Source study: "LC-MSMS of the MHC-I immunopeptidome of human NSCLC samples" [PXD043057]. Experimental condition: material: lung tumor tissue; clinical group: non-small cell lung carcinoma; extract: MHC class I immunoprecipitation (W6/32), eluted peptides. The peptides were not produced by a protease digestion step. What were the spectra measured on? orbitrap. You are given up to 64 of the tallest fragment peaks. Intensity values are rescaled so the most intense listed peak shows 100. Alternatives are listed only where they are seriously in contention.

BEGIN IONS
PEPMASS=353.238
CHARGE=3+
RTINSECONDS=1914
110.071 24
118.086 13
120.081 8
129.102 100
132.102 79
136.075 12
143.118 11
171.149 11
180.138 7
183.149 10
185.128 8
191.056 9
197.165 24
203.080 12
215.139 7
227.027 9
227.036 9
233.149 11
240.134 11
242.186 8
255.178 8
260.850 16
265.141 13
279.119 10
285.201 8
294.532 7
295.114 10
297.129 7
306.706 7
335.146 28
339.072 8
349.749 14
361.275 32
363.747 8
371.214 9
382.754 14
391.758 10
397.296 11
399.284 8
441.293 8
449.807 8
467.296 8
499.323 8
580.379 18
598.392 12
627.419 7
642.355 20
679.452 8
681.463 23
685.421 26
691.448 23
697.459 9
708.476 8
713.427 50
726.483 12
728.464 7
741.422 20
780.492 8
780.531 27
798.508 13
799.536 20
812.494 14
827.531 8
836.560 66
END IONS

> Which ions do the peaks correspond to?
y1 +L = 132.102; y2 +T = 233.149; b2 +KI = 242.186; b4 +KE = 499.323; b5 +K = 627.419; b6 +V = 726.483; b6++ = 363.747; y2-H2O = 215.139; y7-H2O = 798.508; b6-H2O = 708.476

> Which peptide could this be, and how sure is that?
KIKEKVVTL [99%]